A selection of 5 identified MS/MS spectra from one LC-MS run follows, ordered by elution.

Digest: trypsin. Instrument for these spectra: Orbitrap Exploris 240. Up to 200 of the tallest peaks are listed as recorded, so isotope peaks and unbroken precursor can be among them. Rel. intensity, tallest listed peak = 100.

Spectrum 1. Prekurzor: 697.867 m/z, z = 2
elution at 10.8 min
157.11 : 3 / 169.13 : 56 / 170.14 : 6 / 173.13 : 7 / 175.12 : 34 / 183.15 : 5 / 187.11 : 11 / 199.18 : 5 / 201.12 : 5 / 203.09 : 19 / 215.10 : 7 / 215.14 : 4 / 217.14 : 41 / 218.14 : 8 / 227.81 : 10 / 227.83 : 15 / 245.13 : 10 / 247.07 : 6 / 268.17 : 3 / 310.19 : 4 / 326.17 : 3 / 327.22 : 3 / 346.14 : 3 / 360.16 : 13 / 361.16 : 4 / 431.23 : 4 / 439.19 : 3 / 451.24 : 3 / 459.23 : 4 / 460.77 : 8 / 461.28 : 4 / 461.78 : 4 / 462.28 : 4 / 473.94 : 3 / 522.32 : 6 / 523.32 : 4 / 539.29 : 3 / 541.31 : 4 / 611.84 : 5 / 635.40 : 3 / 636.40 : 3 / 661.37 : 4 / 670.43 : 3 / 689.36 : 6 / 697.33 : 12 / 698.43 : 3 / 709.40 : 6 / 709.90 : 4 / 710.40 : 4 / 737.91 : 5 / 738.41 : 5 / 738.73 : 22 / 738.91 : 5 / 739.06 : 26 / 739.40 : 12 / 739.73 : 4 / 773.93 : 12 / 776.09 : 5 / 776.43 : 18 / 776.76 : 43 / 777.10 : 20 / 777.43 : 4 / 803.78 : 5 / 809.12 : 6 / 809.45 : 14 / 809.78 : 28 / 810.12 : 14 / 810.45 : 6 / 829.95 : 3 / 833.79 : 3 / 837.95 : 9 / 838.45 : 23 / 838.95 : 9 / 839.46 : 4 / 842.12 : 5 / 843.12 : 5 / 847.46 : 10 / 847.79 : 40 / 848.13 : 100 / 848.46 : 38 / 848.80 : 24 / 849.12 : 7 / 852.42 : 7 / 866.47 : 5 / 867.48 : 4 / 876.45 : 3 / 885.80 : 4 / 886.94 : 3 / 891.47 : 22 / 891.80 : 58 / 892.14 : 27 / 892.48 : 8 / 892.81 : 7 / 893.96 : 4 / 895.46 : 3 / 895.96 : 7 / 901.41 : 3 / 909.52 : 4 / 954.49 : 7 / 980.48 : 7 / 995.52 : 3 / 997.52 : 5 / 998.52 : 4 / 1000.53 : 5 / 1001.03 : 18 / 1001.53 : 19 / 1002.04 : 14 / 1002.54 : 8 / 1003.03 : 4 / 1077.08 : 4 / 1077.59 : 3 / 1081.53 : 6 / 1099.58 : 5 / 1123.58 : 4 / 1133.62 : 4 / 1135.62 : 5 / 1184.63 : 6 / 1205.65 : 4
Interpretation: SLLTQYSEQGLR, probability 90%
Modifications: none
Molecular formula: C60H99N17O21
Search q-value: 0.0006
Order not shown by the fragments: S1-L2, S7-L11
Assigned peaks: 157.11: y1-H2O+ | 173.13: a2+ | 175.12: y1+ | 201.12: b2+ | 327.22: y3-H2O+ | 689.36: y6+ | 852.42: y7+ | 980.48: y8+ | 1081.53: y9+

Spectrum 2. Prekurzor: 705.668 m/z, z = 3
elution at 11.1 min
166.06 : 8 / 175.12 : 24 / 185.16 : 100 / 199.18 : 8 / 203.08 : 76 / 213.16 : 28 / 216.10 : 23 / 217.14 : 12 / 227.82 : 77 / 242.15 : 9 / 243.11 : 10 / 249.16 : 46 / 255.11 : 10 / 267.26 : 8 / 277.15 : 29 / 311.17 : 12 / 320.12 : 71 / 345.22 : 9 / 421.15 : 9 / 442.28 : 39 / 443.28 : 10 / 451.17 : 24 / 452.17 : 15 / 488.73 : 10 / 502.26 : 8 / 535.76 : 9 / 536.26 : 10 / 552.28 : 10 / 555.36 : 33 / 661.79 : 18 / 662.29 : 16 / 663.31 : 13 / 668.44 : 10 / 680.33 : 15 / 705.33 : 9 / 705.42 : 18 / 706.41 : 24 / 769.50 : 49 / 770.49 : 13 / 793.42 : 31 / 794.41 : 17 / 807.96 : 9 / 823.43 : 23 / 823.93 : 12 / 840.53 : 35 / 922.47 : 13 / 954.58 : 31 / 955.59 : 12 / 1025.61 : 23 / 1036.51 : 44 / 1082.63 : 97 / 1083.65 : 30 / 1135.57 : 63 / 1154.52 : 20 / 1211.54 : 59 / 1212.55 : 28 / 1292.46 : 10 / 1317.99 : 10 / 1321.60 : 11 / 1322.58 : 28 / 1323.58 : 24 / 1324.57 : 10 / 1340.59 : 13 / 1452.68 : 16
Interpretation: VIDGFMIQGGGMDENFKEK, probability 90%
Modifications: none
Molecular formula: C92H143N23O30S2
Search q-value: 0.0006
Order not shown by the fragments: V1-I2, D3-M6, I7-Q8, G10-D13, E14-K19
Assigned peaks: 185.16: a2+ | 213.16: b2+ | 243.11: QGG internal | 320.12: DGF internal | 451.17: DGFM internal | 452.17: DGFM internal isotope | 661.79: y12-NH3++ | 662.29: y12-NH3++ isotope | 794.41: y6+ | 1154.52: y10+ | 1211.54: y11+ | 1212.55: y11+ isotope | 1321.60: b13+ | 1322.58: y12-NH3+ | 1323.58: y12-NH3+ isotope | 1324.57: y12-NH3+ 2nd isotope | 1452.68: y13+

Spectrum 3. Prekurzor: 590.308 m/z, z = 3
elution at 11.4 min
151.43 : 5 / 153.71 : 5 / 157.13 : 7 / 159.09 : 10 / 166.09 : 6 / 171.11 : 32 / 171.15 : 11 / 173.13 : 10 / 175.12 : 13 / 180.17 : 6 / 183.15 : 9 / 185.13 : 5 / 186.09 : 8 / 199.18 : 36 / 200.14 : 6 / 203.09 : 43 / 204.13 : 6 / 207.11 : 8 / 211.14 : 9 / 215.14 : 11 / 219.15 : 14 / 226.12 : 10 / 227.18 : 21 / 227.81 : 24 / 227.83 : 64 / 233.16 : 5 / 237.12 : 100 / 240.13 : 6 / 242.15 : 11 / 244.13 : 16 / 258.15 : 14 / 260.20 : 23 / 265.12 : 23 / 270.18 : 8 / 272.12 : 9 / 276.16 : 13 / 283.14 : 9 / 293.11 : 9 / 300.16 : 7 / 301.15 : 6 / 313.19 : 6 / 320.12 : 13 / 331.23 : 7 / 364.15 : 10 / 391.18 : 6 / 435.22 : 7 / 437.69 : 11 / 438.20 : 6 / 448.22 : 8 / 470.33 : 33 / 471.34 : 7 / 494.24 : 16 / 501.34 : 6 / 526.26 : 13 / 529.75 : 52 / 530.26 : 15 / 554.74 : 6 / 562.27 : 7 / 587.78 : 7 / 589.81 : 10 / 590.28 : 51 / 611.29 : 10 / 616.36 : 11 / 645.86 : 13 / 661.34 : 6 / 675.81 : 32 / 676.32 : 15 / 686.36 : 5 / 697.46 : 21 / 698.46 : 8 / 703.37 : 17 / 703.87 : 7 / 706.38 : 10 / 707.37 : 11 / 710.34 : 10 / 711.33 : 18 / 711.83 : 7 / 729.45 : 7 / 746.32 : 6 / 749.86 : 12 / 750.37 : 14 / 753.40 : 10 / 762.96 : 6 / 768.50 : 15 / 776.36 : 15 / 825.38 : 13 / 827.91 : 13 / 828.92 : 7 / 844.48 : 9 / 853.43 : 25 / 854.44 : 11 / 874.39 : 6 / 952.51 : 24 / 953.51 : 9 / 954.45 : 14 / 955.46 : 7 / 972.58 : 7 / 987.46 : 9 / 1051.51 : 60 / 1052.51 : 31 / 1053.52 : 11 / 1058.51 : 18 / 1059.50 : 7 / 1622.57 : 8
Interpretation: TYVDGFNKDLDGLALK, probability 99%
Modifications: none
Molecular formula: C80H125N19O26
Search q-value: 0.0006
Order not shown by the fragments: T1-Y2, G5-N7, G12-L13, L15-K16
Assigned peaks: 237.12: a2+ | 260.20: y2+ | 265.12: b2+ | 331.23: y3+ | 501.34: y5+ | 616.36: y6+ | 645.86: y12++ | 703.37: y13++ | 703.87: y13++ isotope | 711.33: b13-NH3++ | 711.83: b13-NH3++ isotope | 729.45: y7+ | 844.48: y8+ | 972.58: y9+

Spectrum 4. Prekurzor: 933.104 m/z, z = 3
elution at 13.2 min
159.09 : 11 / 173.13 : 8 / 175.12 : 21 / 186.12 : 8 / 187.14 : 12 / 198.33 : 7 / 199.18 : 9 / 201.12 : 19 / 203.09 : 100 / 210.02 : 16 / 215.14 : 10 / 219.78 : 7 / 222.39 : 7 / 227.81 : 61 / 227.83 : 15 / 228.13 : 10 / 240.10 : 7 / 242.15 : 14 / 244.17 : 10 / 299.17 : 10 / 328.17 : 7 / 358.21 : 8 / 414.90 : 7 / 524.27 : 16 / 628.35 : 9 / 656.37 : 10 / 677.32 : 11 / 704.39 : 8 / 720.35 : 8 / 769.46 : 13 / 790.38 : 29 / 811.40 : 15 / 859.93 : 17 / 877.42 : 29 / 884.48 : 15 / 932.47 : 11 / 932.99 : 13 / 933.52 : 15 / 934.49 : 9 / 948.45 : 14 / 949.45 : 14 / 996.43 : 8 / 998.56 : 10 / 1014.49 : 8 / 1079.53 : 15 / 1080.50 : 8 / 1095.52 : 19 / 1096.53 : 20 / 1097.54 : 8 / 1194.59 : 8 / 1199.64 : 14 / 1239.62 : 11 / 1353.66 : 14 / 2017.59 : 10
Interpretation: MPVYEDYQEQLDSPFADIANIGGPK, probability 90%
Modifications: none
Molecular formula: C125H185N29O42S
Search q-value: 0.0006
Order not shown by the fragments: M1-V3, Y4-S13, P14-A16, A19-I21, P24-K25
Assigned peaks: 244.17: y2+ | 328.17: b3+ | 358.21: y4+ | 656.37: y7+ | 769.46: y8+ | 884.48: y9+ | 1199.64: y12+

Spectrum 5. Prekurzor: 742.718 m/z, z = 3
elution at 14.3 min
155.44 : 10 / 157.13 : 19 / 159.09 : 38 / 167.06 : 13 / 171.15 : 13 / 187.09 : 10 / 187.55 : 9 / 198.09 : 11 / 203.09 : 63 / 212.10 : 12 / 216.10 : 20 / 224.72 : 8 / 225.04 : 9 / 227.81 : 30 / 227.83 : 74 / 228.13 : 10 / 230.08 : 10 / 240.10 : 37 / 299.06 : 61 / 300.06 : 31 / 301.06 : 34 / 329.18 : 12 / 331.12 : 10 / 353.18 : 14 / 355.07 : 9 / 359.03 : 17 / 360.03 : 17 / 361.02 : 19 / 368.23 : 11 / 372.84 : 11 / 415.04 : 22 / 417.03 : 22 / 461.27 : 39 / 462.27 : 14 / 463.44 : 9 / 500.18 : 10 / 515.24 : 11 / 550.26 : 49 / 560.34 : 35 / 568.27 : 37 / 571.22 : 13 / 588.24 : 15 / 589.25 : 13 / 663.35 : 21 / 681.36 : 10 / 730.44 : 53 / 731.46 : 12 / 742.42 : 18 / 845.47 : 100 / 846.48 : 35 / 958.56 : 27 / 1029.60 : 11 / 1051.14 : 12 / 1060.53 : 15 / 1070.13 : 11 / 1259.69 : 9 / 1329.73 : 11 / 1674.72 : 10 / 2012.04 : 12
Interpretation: [-17.0265]-QQLNTIWTDNAIDGLVGTGVK, probability 99%
Modifications: cyclisation to pyroglutamate on the N-terminus
Molecular formula: C98H156N26O33
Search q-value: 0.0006
Order not shown by the fragments: Q1-Q2, N4-T5, W7-N10, G14-L15, G17-K21
Assigned peaks: 159.09: imm(W) | 198.09: NT-H2O internal | 212.10: a2+ | 216.10: NT internal | 228.13: LN internal | 230.08: DN internal | 240.10: b2+ | 329.18: LNT internal | 331.12: TDN internal | 353.18: b3+ | 461.27: y5+ | 462.27: y5+ isotope | 550.26: b5-H2O+ | 560.34: y6+ | 568.27: b5+ | 663.35: b6-H2O+ | 681.36: b6+ | 730.44: y8+ | 731.46: y8+ isotope | 845.47: y9+ | 846.48: y9+ isotope | 958.56: y10+ | 1029.60: y11+